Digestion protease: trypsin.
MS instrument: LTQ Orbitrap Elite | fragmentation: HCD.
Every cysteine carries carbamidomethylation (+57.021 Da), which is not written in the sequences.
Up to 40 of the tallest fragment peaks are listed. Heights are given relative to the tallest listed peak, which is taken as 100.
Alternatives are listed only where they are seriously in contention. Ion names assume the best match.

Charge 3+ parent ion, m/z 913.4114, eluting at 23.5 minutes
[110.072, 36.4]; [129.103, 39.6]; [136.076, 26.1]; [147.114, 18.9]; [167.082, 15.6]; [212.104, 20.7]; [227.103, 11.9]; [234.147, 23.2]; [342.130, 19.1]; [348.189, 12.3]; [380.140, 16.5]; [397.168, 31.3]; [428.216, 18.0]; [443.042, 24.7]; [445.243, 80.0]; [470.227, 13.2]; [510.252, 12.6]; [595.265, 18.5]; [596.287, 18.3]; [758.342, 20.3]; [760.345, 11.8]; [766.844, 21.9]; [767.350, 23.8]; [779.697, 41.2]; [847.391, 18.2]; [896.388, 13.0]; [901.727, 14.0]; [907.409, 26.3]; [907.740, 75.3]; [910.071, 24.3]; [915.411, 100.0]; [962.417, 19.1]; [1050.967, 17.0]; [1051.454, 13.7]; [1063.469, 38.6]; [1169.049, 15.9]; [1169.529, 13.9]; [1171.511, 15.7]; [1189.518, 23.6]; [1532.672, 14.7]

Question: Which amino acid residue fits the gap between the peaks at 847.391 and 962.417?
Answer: The residue matching the gap of 115.026 is aspartate (D), residue mass 115.027.

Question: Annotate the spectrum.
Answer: y(1) 147.114, y(2) 234.147, y(3) 348.189, y(4) 445.243, y(8) 847.391, y(9) 962.417, y(10) 1063.469, y(11)^2 596.287, y(14) 1532.672, y(14)^2 766.844, y(19)^2 1050.967, y(21)^2 1171.511, b(3) 397.168, b(4) 510.252, y(1)-H2O 129.103, y(4)-NH3 428.216, b(3)-NH3 380.140, b(6)-NH3 758.342, b(10)-NH3 1189.518, b(10)-NH3^2 595.265, precursor-H2O^3 907.409, precursor-NH3^3 907.740, int(NP) 212.104, int(PE) 227.103, int(PED) 342.130, int(PEDK) 470.227, imm H 110.072, y(14)^2+i 767.350

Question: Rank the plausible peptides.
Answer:
1) QMHLQHSETNPEDKTDSNSNPNSK 99%

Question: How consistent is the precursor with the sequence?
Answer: Error +4.6 ppm vs. calculated m/z 913.4072.

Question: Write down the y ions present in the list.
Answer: y1, y2, y3, y4, y8, y9, y10, y11, y14, y19 and y21.